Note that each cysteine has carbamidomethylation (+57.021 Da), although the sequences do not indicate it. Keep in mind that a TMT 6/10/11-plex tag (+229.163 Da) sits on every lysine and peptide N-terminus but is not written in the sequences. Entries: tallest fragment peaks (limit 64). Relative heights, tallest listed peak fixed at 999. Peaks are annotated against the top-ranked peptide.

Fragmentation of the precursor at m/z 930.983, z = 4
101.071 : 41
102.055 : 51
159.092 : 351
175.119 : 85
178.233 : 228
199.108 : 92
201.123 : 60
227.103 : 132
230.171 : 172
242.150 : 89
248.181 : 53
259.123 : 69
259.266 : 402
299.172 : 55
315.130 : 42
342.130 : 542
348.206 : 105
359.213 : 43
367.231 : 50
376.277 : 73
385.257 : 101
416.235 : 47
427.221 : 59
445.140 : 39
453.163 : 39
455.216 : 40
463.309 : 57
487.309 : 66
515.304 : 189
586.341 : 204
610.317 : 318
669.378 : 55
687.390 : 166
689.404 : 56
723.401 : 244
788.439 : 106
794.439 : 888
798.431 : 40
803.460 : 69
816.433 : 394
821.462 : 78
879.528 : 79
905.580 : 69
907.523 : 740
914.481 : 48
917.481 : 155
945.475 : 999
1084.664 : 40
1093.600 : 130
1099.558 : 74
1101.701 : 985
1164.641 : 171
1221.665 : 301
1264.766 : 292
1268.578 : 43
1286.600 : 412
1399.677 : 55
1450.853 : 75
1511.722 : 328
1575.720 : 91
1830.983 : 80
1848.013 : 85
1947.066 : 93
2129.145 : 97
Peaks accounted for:
794.439 b6
907.523 b7
159.092 imm W
1511.722 y13-CH4SO
610.317 b4
1221.665 b10
723.401 b5
230.171 intact tag
1164.641 b9
1093.600 b8
1575.720 y13
242.150 internal AGL
175.119 y1
879.528 a7
821.462 y7-CH4SO
1099.558 y9-CH4SO
299.172 internal GLAG
102.055 imm E
367.231 b1
315.130 internal GGAE
Best hit: HAGDIALWAGLAGGAESILIPEADYDM[Oxidation]HEIIAR
Assignment confidence: probable
Chemical formula: C163[13C]4H259N42[15N]O51S
Calculated monoisotopic mass: 3719.8820 Da
Explained intensity: 38%
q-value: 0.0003
Order not fixed by the main ion series: A2-D4, L11-I20, P21-A32
Probable co-eluting peptide: EGVATEEPEDIIQAVQDAM[Oxidation]WYPVYKPIR (4+), giving y3 385.257, b2 416.235, b3 515.304, b4 586.341, b5 687.390, b6 816.433, y5 905.580, b7 945.475, y7 1101.701, y8 1264.766, b10 1286.600, b11 1399.677, y9 1450.853

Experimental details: Species of origin: Bacillus subtilis PY79. Experimental condition: strain: PY79; material: mature spores; extract: high pH reversed-phase peptide fraction; fraction: 4. The enzyme used for digestion was trypsin. Spectrometer: Orbitrap Fusion.